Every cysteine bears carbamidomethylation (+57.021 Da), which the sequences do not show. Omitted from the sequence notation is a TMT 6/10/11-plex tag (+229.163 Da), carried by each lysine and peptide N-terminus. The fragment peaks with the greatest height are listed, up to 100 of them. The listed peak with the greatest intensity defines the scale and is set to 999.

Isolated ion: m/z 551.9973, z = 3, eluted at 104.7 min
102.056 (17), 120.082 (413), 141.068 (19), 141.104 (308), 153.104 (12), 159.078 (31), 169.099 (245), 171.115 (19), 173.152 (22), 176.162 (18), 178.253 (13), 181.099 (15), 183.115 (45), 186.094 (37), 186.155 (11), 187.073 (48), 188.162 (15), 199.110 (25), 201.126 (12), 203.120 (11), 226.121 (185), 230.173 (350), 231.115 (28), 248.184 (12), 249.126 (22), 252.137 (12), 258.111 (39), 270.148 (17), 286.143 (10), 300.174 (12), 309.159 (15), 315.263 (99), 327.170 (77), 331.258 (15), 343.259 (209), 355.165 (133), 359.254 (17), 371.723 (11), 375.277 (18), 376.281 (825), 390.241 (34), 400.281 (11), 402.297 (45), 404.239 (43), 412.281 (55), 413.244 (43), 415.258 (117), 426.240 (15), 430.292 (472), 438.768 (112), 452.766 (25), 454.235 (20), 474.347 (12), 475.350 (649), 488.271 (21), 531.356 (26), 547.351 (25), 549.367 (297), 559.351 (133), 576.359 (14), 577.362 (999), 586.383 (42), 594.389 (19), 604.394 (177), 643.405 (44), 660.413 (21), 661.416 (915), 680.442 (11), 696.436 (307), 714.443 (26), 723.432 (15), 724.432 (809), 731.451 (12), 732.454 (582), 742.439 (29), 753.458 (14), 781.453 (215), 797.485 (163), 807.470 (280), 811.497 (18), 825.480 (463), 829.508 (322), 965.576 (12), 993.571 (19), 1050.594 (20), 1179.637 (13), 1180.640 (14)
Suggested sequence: LSFFTPAGEVK - 99%
Modifications: only the fixed ones; Molecular formula: C73[13C]8H126N14[15N]2O20; Bond coverage: 10 of 10; Source protein: Oligopeptide/dipeptide ABC transporter, ATPase subunit (Dhaf_3018, B8FZY0); Precursor neutral mass: 1652.970 Da; Residues whose order the peaks leave open: none
Peak annotations:
y1	376.281
y2	475.350
y3	604.394
y4	661.416
y5	732.454
y6	829.508
y6++	415.258
b1	343.259
b2	430.292
b3	577.362
b4	724.432
b5	825.480
b7	993.571
b8	1050.594
b9	1179.637
y1-NH3	359.254
y3-H2O	586.383
y4-H2O	643.405
y5-H2O	714.443
y6-H2O	811.497
b2-H2O	412.281
b3-H2O	559.351
b5-H2O	807.470
a1	315.263
a2	402.297
a3	549.367
a4	696.436
a5	797.485
a7	965.576
int(PA-CO)	141.104
int(GE-CO)	159.078
int(PA)	169.099
int(TP-CO)	171.115
int(TP-H2O)	181.099
int(GE)	187.073
int(TP)	199.110
int(PAG)	226.121
int(FT-H2O)	231.115
int(FT)	249.126
int(TPA-H2O)	252.137
int(AGE)	258.111
int(TPA)	270.148
int(GEV)	286.143
int(TPAG)	327.170
int(PAGE)	355.165
int(PAGEV)	454.235
imm(E)	102.056
imm(F)	120.082
cleaved tag	230.173
b9 isotope	1180.640

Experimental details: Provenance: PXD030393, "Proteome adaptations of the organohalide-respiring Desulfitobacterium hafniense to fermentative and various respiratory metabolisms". The analysed material came from Desulfitobacterium hafniense DCB-2. Sample conditions: strain: DCB-2; material: cells; extract: OFF-Gel peptide fraction; fraction: 07. Digestion of the proteins employed trypsin. Fragmentation was carried out by HCD, with Orbitrap Fusion Lumos as the instrument.